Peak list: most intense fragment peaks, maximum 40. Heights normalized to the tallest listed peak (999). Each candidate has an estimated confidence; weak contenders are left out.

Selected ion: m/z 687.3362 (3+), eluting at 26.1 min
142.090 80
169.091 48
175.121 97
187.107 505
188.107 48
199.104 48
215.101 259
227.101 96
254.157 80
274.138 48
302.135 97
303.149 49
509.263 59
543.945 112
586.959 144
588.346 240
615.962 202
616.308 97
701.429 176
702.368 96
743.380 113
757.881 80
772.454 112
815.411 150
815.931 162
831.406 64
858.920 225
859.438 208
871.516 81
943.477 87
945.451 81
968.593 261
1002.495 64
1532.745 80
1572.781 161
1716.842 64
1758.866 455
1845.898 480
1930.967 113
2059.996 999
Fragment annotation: 2060.00 is parent, 187.11 is a2, 1845.90 is y14, 1758.87 is y13, 968.59 is y9, 215.10 is b2, 588.35 is y5, 701.43 is y6, 586.96 is y13 3+, 772.45 is y7, 175.12 is y1, 302.14 is b3, 227.10 is int(PE), 757.88 is y11-H2O 2+, 1532.75 is y11, 831.41 is y12 2+, 274.14 is a3
Assignment: DVSPEC(gsh)RPVALSQVVR 85%; another sequence or form 15%
PTMs: glutathionylation on C6; Chemical formula: C84H142N26O30S2; Monoisotopic mass: 2058.9827 Da; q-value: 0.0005

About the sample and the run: The sample: organism: Hordeum vulgare; strain: Golden Promise; material: embryo; extract: phosphopeptide enrichment (HAMMOC, titania). Proteins were subjected to digestion with trypsin. MS/MS acquired on TripleTOF 5600.